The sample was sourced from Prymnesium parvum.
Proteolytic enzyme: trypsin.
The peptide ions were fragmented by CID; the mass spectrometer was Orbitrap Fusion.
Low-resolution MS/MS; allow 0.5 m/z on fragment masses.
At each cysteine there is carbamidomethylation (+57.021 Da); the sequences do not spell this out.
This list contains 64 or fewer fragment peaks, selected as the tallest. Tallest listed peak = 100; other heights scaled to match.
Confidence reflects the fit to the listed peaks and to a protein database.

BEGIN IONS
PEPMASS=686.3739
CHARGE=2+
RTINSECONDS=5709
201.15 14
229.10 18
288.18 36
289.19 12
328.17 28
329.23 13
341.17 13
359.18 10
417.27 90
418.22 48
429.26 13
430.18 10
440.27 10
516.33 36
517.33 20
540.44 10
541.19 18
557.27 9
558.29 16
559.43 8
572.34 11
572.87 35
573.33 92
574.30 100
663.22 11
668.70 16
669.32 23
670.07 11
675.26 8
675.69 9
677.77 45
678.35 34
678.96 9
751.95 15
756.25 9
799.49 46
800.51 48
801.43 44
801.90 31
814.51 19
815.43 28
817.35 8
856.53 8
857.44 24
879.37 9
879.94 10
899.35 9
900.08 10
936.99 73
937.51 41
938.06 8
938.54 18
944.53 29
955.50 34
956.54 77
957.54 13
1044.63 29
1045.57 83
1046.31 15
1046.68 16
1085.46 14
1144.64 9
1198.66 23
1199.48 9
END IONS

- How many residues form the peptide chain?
  The peptide is 12 residues long.

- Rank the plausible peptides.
  1) DLVTEQLGVELR 0.99

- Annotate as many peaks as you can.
  y5: 573.33
y3: 417.27
b7: 799.49
precursor-H2O++: 677.77
b9-H2O: 937.51
y4: 516.33
y2: 288.18
precursor-NH3++: 678.35
b9: 955.50
y9: 1044.63
b3: 328.17
b6-NH3: 669.32
y7: 814.51
b2: 229.10
b5: 558.29
a2: 201.15
b4: 429.26
y10++: 572.34
b8: 856.53
b5 iso1: 559.43

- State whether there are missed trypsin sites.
  None were missed.

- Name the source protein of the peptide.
  phenylalanine--tRNA ligase (AB1Y20_018735, A0AB34JSA5), residues 427 to 438.